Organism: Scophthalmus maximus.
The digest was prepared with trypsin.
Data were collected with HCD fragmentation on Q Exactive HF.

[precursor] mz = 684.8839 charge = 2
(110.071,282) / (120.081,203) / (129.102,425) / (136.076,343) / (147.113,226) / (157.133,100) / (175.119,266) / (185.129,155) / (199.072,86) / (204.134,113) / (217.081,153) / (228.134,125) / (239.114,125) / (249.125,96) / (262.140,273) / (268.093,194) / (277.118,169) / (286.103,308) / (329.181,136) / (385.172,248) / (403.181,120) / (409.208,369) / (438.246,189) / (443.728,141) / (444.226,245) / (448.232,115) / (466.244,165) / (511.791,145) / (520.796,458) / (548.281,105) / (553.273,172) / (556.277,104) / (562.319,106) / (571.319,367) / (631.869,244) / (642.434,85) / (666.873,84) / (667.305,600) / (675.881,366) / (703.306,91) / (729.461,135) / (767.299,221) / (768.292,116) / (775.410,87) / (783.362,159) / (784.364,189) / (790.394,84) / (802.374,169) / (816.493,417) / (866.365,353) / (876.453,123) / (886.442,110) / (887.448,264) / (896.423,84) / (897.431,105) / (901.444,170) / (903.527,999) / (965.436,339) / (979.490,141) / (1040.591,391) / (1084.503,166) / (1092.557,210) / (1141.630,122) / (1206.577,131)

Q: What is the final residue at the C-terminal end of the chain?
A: Arginine, i.e. R.

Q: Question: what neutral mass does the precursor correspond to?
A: (m/z − 1.00728) × 2 = 1367.753 Da.

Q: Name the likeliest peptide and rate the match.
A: GGITHSSSGLIAIR, secure, 99%

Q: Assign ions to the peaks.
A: {"y1": 175.119, "y6": 642.434, "y7": 729.461, "y8": 816.493, "y9": 903.527, "y10": 1040.591, "y10++": 520.796, "y11": 1141.630, "y11++": 571.319, "b3": 228.134, "b4": 329.181, "b5": 466.244, "b6": 553.273, "b9": 784.364, "y10-H2O++": 511.791, "y11-H2O++": 562.319, "b5-H2O": 448.232, "a5": 438.246, "precursor-H2O++": 675.881, "immonium H": 110.071}
Looks chimeric with: YGGSETNLGTWGK (2+, m/z 685.32): y1 147.113, y2 204.134, y5 548.281, y7 775.410, y8 876.453, y12 1206.577